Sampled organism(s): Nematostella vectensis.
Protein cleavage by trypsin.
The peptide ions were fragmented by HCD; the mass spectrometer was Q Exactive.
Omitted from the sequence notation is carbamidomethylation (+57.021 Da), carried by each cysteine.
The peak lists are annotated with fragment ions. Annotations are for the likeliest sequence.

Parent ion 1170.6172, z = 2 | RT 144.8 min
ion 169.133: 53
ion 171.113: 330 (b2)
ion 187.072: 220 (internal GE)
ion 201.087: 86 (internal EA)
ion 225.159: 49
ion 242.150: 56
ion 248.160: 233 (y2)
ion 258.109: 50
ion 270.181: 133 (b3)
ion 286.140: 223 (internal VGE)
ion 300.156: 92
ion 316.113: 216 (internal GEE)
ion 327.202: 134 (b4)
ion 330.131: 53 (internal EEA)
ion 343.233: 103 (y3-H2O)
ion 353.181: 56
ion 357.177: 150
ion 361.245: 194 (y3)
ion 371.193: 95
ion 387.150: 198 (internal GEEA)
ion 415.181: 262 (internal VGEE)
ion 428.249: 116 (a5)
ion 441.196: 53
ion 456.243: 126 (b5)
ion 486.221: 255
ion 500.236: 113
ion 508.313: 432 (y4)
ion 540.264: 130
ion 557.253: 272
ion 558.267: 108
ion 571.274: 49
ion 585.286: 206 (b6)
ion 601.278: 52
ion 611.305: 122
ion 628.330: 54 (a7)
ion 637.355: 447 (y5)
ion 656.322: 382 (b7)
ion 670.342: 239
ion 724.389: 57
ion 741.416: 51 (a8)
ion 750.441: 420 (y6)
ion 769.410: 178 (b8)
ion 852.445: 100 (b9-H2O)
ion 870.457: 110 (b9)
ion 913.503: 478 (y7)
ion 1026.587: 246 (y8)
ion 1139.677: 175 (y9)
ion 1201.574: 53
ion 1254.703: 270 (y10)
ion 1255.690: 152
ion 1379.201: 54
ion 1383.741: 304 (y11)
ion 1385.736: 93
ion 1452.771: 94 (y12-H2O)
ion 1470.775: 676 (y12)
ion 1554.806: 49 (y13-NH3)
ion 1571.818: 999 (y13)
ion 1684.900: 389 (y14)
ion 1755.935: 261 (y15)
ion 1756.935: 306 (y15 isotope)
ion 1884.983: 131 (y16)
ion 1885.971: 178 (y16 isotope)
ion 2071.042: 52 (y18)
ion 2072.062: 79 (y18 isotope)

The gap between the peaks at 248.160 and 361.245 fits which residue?
Gap: 113.085 | Match: leucine or isoleucine (L/I) | Residue mass: 113.084

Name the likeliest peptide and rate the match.
AVVGEEALTSEDLLYLEFLTK (high, 99%)

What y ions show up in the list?
y2, y3, y4, y5, y6, y7, y8, y9, y10, y11, y12, y13, y14, y15, y16 and y18.

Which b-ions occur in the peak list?
b2, b3, b4, b5, b6, b7, b8 and b9.

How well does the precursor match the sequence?
The computed m/z is 1170.6147; the error is therefore +2.2 ppm.